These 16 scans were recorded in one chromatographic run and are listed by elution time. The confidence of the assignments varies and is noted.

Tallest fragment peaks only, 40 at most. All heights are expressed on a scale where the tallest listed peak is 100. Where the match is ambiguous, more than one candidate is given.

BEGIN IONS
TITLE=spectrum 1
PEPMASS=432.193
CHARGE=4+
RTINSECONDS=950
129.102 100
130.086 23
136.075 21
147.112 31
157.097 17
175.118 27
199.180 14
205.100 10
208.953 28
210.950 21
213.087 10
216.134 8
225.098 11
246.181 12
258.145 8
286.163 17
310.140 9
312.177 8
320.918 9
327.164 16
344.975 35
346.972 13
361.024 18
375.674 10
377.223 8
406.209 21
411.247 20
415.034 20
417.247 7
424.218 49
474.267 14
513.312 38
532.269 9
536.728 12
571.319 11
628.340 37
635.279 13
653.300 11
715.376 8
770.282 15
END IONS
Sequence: ESKPPDSSKDEC[+45.9877]MVK
Probability: 90%
Competing matches: none in contention
Annotation: y1 +K = 147.112; y2 +V = 246.181; y3 +M = 377.223; y6 +DEC[+45.9877] = 770.282; y9++ +SSK = 536.728; y1-H2O = 129.102; y1-NH3 = 130.086; b3-H2O = 327.164; b4-H2O = 424.218; int PPD = 310.140

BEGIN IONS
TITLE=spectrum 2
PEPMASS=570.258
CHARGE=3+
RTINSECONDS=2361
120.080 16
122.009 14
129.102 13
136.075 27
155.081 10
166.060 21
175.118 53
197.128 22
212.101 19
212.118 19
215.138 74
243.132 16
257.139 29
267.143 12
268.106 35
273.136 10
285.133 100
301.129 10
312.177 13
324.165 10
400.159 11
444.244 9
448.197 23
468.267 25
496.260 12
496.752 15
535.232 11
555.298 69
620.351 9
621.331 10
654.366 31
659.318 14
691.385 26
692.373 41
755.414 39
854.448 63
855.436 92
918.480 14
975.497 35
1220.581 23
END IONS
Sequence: EIC[+45.9877]PGGMGYTVSGVHR
Probability: 90%
Competing matches: none in contention
Annotation: y1 +R = 175.118; y2 +H = 312.177; y4 +GV = 468.267; y5 +S = 555.298; y6 +V = 654.366; y7 +T = 755.414; y8 +Y = 918.480; y9 +G = 975.497; y12 +GGM = 1220.581; y13++ +P = 659.318; b2 +EI = 243.132; a2 = 215.138; int PGG = 212.101; imm Y = 136.075
Probable second peptide in the scan: FHYAFALNR/2 at m/z 569.79, with b2 = 285.133; b3 = 448.197; y5 = 620.351; y6 = 691.385; y7 = 854.448

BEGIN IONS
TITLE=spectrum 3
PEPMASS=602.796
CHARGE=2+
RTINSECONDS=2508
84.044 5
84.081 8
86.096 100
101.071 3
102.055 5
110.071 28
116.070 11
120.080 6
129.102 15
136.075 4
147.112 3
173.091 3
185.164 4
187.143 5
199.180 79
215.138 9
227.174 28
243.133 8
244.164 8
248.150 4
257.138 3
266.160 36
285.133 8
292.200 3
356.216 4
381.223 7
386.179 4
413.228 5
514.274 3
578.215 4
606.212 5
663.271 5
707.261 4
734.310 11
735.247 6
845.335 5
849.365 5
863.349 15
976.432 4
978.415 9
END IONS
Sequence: LLEAC[+45.9877]TFHKP
Probability: 90%
Competing matches: none in contention
Annotation: y1 +P = 116.070; y2 +K = 244.164; y3 +H = 381.223; y7 = 849.365; y8 +E = 978.415; b2 +LL = 227.174; b3 +E = 356.216; a2 = 199.180; int LE-CO = 215.138; int LE = 243.133; int FH-CO = 257.138; int HK = 266.160; int FH = 285.133; int TFH = 386.179; int FHK = 413.228; int TFHK = 514.274; imm E-H2O = 84.044; imm K-NH3 = 84.081; imm L/I = 86.096; imm E = 102.055; imm H = 110.071; imm F = 120.080

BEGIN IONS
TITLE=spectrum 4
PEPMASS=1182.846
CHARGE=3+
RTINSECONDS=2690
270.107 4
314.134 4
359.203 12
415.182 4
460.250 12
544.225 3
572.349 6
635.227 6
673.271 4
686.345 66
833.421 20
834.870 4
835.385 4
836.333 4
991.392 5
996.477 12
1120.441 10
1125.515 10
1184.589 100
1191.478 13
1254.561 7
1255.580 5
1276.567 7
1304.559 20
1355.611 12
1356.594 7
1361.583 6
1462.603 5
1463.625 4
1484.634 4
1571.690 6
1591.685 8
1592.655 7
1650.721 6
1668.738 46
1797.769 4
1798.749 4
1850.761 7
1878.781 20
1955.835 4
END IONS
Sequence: AEC[+45.9877]ERPTGTEALGTEGTEPSETEEYFPETPSR
Probability: 90%
Competing matches: none in contention
Annotation: y3 +PSR = 359.203; y4 +T = 460.250; y6 +PE = 686.345; y7 +F = 833.421; y8 +Y = 996.477; y9 +E = 1125.515; y10 +E = 1254.561; y11 +T = 1355.611; y12 +E = 1484.634; y13 +S = 1571.690; y14 +P = 1668.738; y14++ = 834.870; y15 +E = 1797.769; y17 +GT = 1955.835; b5 = 635.227; b9 = 991.392; b10 +E = 1120.441; b11 +A = 1191.478; b12 +L = 1304.559; b13 +G = 1361.583; b15 +TE = 1591.685; b18 +GTE = 1878.781; y14-H2O = 1650.721; a12 = 1276.567; int EPS = 314.134; int TEPS = 415.182; int PSETE = 544.225; int PSETEE = 673.271

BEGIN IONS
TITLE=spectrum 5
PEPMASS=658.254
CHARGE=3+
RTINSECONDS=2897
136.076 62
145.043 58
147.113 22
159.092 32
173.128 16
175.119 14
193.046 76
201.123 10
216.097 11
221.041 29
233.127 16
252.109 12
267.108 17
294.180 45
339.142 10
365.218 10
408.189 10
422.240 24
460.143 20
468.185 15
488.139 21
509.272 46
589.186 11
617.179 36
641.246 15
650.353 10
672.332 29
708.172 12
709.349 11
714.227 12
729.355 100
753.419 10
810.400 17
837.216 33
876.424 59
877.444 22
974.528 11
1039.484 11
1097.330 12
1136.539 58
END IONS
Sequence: C[+45.9877]AC[+45.9877]SNHEPYFGYSGAFK
Probability: 90%
Competing matches: none in contention
Annotation: y1 +K = 147.113; y2 +F = 294.180; y3 +A = 365.218; y4 +G = 422.240; y5 +S = 509.272; y6 +Y = 672.332; y7 +G = 729.355; y8 +F = 876.424; y9 +Y = 1039.484; y10 +P = 1136.539; b2 +C[+45.9877]A = 221.041; b6 = 708.172; b7 +E = 837.216; b9 +PY = 1097.330; a2 = 193.046; int SGA = 216.097; int NH = 252.109; int HE = 267.108; int SNH = 339.142; int PYF = 408.189; int SNHE = 468.185; int C[+45.9877]SNH = 488.139; imm Y = 136.076

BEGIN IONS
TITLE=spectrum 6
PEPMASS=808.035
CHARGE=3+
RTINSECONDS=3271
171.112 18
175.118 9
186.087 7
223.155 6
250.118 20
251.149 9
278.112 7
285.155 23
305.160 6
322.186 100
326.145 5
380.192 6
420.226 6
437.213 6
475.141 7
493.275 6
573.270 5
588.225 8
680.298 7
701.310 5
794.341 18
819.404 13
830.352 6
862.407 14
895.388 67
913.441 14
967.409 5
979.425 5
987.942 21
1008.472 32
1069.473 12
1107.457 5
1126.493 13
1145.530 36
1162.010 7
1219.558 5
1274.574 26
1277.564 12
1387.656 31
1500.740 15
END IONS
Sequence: VANYC[+45.9877]STHLLEHITNNEDFR
Probability: 90%
Competing matches: none in contention
Annotation: y1 +R = 175.118; y2 +F = 322.186; y3 +D = 437.213; y5 +NE = 680.298; y6 +N = 794.341; y7 +T = 895.388; y8 +I = 1008.472; y9 +H = 1145.530; y9++ = 573.270; y10 +E = 1274.574; y11 +L = 1387.656; y12 +L = 1500.740; y13++ +H = 819.404; y15++ +ST = 913.441; y16++ +C[+45.9877] = 987.942; y17++ +Y = 1069.473; y18++ +N = 1126.493; y19++ +A = 1162.010; b2 +VA = 171.112; b3 +N = 285.155; b11 = 1277.564; y2-NH3 = 305.160; y16-NH3++ = 979.425; int AN = 186.087; int HL-CO = 223.155; int NY-CO = 250.118; int HL = 251.149; int NY = 278.112; int STH = 326.145; int LEH = 380.192; int C[+45.9877]STH = 475.141; int HLLE = 493.275

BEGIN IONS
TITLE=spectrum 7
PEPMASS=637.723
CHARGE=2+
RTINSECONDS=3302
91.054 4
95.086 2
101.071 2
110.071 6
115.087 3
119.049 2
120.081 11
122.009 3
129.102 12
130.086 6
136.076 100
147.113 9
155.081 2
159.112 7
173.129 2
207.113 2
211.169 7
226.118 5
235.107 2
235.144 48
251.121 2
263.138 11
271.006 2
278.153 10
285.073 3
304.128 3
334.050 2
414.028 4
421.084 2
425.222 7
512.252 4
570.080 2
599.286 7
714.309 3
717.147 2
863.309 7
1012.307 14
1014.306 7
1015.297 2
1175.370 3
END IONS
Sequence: VYC[+45.9877]C[+45.9877]DSSFMK
Probability: 90%
Competing matches: none in contention
Annotation: y1 +K = 147.113; y2 +M = 278.153; y3 +F = 425.222; y4 +S = 512.252; y5 +S = 599.286; y6 +D = 714.309; y7 +C[+45.9877] = 863.309; y8 +C[+45.9877] = 1012.307; y9 +Y = 1175.370; b2 +VY = 263.138; y1-H2O = 129.102; y1-NH3 = 130.086; a2 = 235.144; int SF-CO = 207.113; int SF = 235.107; int C[+45.9877]C[+45.9877]D = 414.028; imm F = 120.081; imm Y = 136.076

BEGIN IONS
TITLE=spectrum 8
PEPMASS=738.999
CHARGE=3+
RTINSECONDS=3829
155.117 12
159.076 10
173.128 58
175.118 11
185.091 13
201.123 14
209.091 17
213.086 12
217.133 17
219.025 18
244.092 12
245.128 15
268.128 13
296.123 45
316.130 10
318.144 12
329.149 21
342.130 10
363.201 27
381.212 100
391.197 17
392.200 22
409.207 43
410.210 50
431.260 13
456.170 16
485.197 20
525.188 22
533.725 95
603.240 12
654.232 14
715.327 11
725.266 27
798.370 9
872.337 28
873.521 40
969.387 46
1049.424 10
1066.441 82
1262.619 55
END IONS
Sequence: SAEAGEGITFSVPPFAEGGSC[+45.9877]R
Probability: 90%
Competing matches: none in contention
Annotation: y1 +R = 175.118; y5 = 525.188; y6 +E = 654.232; y7 +A = 725.266; y8 +F = 872.337; y9 +P = 969.387; y9++ = 485.197; y10 +P = 1066.441; y10++ = 533.725; b2 +SA = 159.076; b8 = 715.327; y10-NH3 = 1049.424; b9-H2O = 798.370; int GEG = 244.092; int SVPP = 381.212
Probable second peptide in the scan: DPENFPFVVLGNK/2 at m/z 738.38, with b2 = 213.086; b3 = 342.130; y4 = 431.260; b4 = 456.170; b5 = 603.240; y8 = 873.521

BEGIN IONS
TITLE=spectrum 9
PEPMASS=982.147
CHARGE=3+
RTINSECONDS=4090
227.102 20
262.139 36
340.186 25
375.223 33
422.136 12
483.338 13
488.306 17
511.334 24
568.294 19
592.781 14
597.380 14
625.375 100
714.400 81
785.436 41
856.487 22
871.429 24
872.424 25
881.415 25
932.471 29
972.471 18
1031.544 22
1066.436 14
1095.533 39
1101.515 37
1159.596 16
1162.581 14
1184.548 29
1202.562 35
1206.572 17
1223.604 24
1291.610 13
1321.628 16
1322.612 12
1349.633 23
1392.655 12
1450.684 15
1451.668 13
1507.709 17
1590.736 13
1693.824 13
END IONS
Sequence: RLAGINPC[+45.9877]TETFTGTLQYM[+15.9949]APEIIDK
Probability: 90%
Competing matches: none in contention
Annotation: y2 +DK = 262.139; y3 +I = 375.223; y4 +I = 488.306; y6 +PE = 714.400; y7 +A = 785.436; y8 +M[+15.9949] = 932.471; y9 +Y = 1095.533; y10 +Q = 1223.604; b5 = 511.334; b6 +N = 625.375; b8 +PC[+45.9877] = 871.429; b9 +T = 972.471; b10 +E = 1101.515; b11 +T = 1202.562; b12 +F = 1349.633; b13 +T = 1450.684; b14 +G = 1507.709; y9-CH4SO = 1031.544; y10-CH4SO = 1159.596; y10-NH3 = 1206.572; b11-H2O = 1184.548; b11-H2O++ = 592.781; b15-H2O = 1590.736; a5 = 483.338; a6 = 597.380; a12 = 1321.628; int PE = 227.102; int PEI = 340.186; int PEIID = 568.294

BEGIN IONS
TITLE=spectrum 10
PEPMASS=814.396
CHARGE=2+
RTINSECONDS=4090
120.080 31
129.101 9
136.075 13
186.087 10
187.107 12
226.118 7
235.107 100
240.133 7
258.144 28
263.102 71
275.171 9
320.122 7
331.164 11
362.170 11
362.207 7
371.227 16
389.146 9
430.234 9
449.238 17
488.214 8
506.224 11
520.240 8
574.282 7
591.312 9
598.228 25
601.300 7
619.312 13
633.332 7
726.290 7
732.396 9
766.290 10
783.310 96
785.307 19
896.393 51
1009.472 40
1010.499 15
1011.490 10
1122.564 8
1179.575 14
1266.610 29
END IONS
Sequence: DFVSGLLIGQC[+45.9877]SSQK
Probability: 90%
Competing matches: none in contention
Annotation: y2 +QK = 275.171; y3 +S = 362.207; y4 +S = 449.238; y5 +C[+45.9877] = 598.228; y6 +Q = 726.290; y7 +G = 783.310; y8 +I = 896.393; y9 +L = 1009.472; y10 +L = 1122.564; b2 +DF = 263.102; b3 +V = 362.170; b5 +SG = 506.224; b6 +L = 619.312; b7 +L = 732.396; b11 = 1179.575; b12 +S = 1266.610; y1-H2O = 129.101; y2-NH3 = 258.144; y7-NH3 = 766.290; b5-H2O = 488.214; b6-H2O = 601.300; a2 = 235.107; a6 = 591.312; int GQ = 186.087; int VS = 187.107; int SGLL = 371.227; imm F = 120.080

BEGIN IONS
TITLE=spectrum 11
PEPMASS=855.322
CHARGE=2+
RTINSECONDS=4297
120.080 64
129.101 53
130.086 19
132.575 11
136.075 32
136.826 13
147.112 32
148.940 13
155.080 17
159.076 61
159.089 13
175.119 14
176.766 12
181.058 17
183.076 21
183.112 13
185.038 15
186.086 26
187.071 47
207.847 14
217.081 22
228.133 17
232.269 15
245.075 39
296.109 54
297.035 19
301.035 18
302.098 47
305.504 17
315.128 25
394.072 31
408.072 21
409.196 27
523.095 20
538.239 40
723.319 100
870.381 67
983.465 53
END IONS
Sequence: DADEC[+45.9877]M[+15.9949]LFGQEIC[+45.9877]K
Probability: 90%
Competing matches: none in contention
Annotation: y1 +K = 147.112; y2 +C[+45.9877] = 296.109; y3 +I = 409.196; y4 +E = 538.239; y6 +GQ = 723.319; y7 +F = 870.381; y8 +L = 983.465; b2 +DA = 187.071; b3 +D = 302.098; y1-H2O = 129.101; y1-NH3 = 130.086; a2 = 159.076; int GQ = 186.086; int DE-CO = 217.081; int DE = 245.075; int GQE = 315.128; int DEC[+45.9877] = 394.072; imm F = 120.080

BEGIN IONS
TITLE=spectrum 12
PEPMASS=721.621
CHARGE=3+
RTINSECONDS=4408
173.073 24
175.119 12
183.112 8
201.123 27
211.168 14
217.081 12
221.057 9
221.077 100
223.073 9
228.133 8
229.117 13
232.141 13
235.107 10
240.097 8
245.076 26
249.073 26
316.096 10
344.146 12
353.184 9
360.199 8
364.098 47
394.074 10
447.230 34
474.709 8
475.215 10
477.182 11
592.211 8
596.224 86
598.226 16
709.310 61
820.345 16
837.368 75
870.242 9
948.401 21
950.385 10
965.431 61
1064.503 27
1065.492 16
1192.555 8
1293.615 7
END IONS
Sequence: C[+45.9877]VDIDEC[+45.9877]TQVQQLC[+45.9877]SQGR
Probability: 90%
Competing matches: none in contention
Annotation: y1 +R = 175.119; y2 +G = 232.141; y3 +Q = 360.199; y4 +S = 447.230; y5 +C[+45.9877] = 596.224; y6 +L = 709.310; y7 +Q = 837.368; y8 +Q = 965.431; y9 +V = 1064.503; y10 +Q = 1192.555; y11 +T = 1293.615; b2 +C[+45.9877]V = 249.073; b3 +D = 364.098; b4 +I = 477.182; b5 +D = 592.211; b7 +EC[+45.9877] = 870.242; y7-NH3 = 820.345; y8-NH3 = 948.401; y8-NH3++ = 474.709; a2 = 221.077; int DI-CO = 201.123; int DE-CO = 217.081; int QV = 228.133; int DI = 229.117; int DE = 245.076; int DID = 344.146; int DEC[+45.9877] = 394.074

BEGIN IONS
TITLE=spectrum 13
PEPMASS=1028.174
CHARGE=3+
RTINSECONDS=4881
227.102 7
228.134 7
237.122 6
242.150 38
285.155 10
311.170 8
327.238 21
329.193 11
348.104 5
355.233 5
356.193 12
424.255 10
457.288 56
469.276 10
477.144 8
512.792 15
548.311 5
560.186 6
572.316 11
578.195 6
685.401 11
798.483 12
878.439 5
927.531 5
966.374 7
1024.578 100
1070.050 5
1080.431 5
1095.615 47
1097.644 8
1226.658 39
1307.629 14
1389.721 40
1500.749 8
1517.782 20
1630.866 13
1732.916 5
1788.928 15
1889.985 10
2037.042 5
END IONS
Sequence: LAGINPC[+45.9877]TETFTGTLQYMAPEIIDKGPR
Probability: 90%
Competing matches: none in contention
Annotation: y3 +GPR = 329.193; y4 +K = 457.288; y5 +D = 572.316; y6 +I = 685.401; y7 +I = 798.483; y8 +E = 927.531; y9 +P = 1024.578; y9++ = 512.792; y10 +A = 1095.615; y10++ = 548.311; y11 +M = 1226.658; y12 +Y = 1389.721; y13 +Q = 1517.782; y14 +L = 1630.866; y16 +GT = 1788.928; y17 +T = 1889.985; y18 +F = 2037.042; y23++ = 1307.629; b3 +LAG = 242.150; b4 +I = 355.233; b5 +N = 469.276; y13-NH3 = 1500.749; a4 = 327.238; int PE = 227.102; int IN = 228.134; int GIN = 285.155; int PC[+45.9877]T = 348.104; int AGIN = 356.193; int PC[+45.9877]TE = 477.144; int PC[+45.9877]TET = 578.195

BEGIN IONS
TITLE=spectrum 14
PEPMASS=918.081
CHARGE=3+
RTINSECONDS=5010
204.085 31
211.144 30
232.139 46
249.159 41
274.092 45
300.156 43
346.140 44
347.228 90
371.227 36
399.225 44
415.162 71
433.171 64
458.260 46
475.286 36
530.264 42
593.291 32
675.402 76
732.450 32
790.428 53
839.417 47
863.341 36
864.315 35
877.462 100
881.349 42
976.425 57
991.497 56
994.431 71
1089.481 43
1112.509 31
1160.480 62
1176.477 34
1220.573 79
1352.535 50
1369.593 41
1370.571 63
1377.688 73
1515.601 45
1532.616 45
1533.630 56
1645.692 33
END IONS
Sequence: ESFSMANNIILYC[+45.9877]DNNSDSLQSLK
Probability: 90%
Competing matches: none in contention
Annotation: y3 +SLK = 347.228; y4 +Q = 475.286; y6 +SL = 675.402; y7 +D = 790.428; y8 +S = 877.462; y9 +N = 991.497; y11 +DN = 1220.573; y12 +C[+45.9877] = 1369.593; y13 +Y = 1532.616; y14 +L = 1645.692; b8 = 881.349; b9 +I = 994.431; y4-NH3 = 458.260; y12-NH3 = 1352.535; y13-NH3 = 1515.601; b3-H2O = 346.140; b4-H2O = 433.171; b8-H2O = 863.341; b8-NH3 = 864.315; b9-H2O = 976.425; y13 isotope = 1533.630

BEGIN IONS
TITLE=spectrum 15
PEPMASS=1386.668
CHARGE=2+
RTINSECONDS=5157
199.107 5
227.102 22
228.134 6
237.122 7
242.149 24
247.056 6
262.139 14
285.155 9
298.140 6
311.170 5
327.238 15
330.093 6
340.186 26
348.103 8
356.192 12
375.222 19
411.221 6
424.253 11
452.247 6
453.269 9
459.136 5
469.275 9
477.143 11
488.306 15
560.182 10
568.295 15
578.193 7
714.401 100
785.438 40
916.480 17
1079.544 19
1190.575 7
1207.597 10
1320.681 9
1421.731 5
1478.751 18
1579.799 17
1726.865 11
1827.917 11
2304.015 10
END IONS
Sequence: LAGINPC[+45.9877]TETFTGTLQYMAPEIIDK
Probability: 90%
Competing matches: none in contention
Annotation: y2 +DK = 262.139; y3 +I = 375.222; y4 +I = 488.306; y6 +PE = 714.401; y7 +A = 785.438; y8 +M = 916.480; y9 +Y = 1079.544; y10 +Q = 1207.597; y11 +L = 1320.681; y12 +T = 1421.731; y13 +G = 1478.751; y14 +T = 1579.799; y15 +F = 1726.865; y16 +T = 1827.917; b3 +LAG = 242.149; b5 +IN = 469.275; y10-NH3 = 1190.575; b5-NH3 = 452.247; int PE-CO = 199.107; int PE = 227.102; int IN = 228.134; int PC[+45.9877] = 247.056; int GIN = 285.155; int APE = 298.140; int PC[+45.9877]T-H2O = 330.093; int PEI = 340.186; int PC[+45.9877]T = 348.103; int AGIN = 356.192; int APEI = 411.221; int PEII = 453.269; int PC[+45.9877]TE = 477.143; int PEIID = 568.295; int PC[+45.9877]TET = 578.193

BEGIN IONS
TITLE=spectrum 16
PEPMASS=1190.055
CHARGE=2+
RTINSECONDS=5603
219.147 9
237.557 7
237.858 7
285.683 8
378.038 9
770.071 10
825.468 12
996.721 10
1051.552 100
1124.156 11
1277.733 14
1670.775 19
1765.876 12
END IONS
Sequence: VFIM[+15.9949]DSC[+45.9877]DELIPEYLNFIR
Probability: 60%
Competing matches: none in contention
Annotation: y6 = 825.468; y8 +PE = 1051.552; y10 +LI = 1277.733; y13 +C[+45.9877]DE = 1670.775; a2 = 219.147

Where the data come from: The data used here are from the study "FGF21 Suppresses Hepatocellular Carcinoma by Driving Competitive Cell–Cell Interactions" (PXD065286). Sample: Canis lupus familiaris. Experimental condition: strain: MDCK; material: cells; genotype: FLAG-tagged ASK1 stable expression with tetracycline-inducible Scrib shRNA; extract: biotin switch, anti-FLAG immunoprecipitation of ASK1, trypsin digest. Proteins were subjected to digestion with trypsin. Spectra from Q Exactive.